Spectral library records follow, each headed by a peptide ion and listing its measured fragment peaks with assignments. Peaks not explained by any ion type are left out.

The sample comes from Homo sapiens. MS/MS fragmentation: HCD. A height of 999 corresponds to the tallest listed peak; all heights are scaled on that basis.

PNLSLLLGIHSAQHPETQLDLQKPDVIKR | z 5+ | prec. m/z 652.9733
727.450|999 y6+
212.104|487 b2+
515.370|231 y4+
837.793|213 y22+++ iso1
110.072|212 imm H
175.120|181 y1+
594.007|168 y15+++
364.229|159 y6++
325.189|144 b3+
855.548|142 y7+
890.508|141 y15++
837.460|119 y22+++
201.125|111 LS internal
777.461|108 y13++
780.758|104 y20+++
200.141|103 y3-NH3++
548.848|94 y9++
722.388|94 b20+++
314.209|92 LSL internal
184.109|91 a2+
630.398|86 y5+
875.154|82 y23+++
1083.582|81 b20++ iso1
428.278|79 y7++
296.199|74 LSL-H2O internal
227.104|66 PE internal
228.136|66 NL internal
173.129|62 LS-CO internal
395.198|58 b4-NH3+
983.606|57 y8+
638.394|56 b6+
412.223|54 b4+
525.307|51 b5+
312.157|51 PDV internal
213.088|50 PD internal
424.195|49 HSAQ internal
394.214|47 b4-H2O+
1083.085|45 b20++
1211.722|45 y10+
199.109|44 PE-CO internal
416.299|44 y3+
508.284|43 b5-NH3+
How sure: confident